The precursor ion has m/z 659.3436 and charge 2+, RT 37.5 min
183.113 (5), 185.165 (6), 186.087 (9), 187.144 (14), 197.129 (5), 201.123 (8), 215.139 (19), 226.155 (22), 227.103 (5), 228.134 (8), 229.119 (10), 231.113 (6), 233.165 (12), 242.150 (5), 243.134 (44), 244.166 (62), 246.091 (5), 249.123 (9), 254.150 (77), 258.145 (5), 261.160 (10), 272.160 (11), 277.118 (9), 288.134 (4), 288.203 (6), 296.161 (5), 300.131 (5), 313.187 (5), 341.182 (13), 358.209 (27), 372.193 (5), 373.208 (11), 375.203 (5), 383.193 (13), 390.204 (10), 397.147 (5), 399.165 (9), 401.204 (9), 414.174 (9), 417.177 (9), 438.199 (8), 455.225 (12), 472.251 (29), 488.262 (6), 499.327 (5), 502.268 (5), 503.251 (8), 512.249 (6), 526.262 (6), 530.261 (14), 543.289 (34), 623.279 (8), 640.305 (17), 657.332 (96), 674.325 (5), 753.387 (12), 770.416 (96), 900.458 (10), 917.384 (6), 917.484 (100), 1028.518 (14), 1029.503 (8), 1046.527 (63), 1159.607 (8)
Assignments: 244.166 = y2 | 358.209 = y3 | 472.251 = y4 | 543.289 = y5 | 657.332 = y6 | 770.416 = y7 | 917.484 = y8 | 1046.527 = y9 | 1159.607 = y10 | 272.160 = b3 | 401.204 = b4 | 226.155 = y2-H2O | 341.182 = y3-NH3 | 455.225 = y4-NH3 | 526.262 = y5-NH3 | 640.305 = y6-NH3 | 753.387 = y7-NH3 | 900.458 = y8-NH3 | 1028.518 = y9-H2O | 1029.503 = y9-NH3 | 254.150 = b3-H2O | 383.193 = b4-H2O | 530.261 = b5-H2O | 373.208 = a4 | 186.087 = internal-NA | 187.144 = internal-TI-CO | 197.129 = internal-TI-H2O | 215.139 = internal-TI | 228.134 = internal-LN | 233.165 = internal-FL-CO | 243.134 = internal-IE | 249.123 = internal-EF-CO | 261.160 = internal-FL | 277.118 = internal-EF | 300.131 = internal-NAN | 372.193 = internal-IEF-H2O | 375.203 = internal-FLN | 390.204 = internal-IEF | 414.174 = internal-NANN
Hits:
1. GTIEFLNANNPK, near certain
Elemental formula: C58H92N16O19 | Theoretical neutral mass: 1316.6725 Da | Error: +0.1 ppm | Cleavages seen: 9 of 11 | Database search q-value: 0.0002 | From protein: Maltokinase (treS, Q8KAR7) | Residues: 471-482 | Observed mass: 1316.673 Da | Order not shown by the fragments: G1-T2, P11-K12

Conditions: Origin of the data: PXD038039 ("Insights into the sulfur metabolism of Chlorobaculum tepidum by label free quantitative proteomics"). Material from Chlorobaculum tepidum TLS was analysed. Experimental condition: material: extracellular sulfur globules; time: 40 hours post incubation. Protease for the digest: trypsin. The technique used to fragment the peptides was HCD.